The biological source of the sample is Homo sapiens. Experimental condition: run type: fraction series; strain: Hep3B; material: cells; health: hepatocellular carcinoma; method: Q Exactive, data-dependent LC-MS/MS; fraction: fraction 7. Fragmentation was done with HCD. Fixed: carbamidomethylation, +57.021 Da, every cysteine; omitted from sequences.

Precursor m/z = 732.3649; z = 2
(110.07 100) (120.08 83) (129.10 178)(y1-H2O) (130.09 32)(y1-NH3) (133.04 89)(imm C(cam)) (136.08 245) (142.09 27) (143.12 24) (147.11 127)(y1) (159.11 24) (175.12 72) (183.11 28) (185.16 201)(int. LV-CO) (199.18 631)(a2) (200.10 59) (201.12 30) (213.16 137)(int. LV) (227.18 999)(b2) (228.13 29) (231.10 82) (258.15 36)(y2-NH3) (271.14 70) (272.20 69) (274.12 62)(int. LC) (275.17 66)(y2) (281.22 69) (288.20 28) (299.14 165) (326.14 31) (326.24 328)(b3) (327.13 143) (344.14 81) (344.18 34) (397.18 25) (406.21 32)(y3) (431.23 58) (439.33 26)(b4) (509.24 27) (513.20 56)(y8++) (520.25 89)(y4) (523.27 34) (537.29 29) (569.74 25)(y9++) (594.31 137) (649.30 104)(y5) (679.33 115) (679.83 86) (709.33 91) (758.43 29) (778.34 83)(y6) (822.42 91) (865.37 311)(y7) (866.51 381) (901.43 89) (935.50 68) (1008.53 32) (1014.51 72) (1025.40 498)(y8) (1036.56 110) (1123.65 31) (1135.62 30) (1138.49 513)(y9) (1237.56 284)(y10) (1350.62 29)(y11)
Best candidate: ILVLCSEENMQK
How sure: high, 99%
Mods: only the fixed ones; Molecular formula: C61H106N16O21S2; Calculated mass: 1462.7160 Da; Mass error: -0.5 ppm; Bond coverage: 11 of 11; Protein's organism: Homo sapiens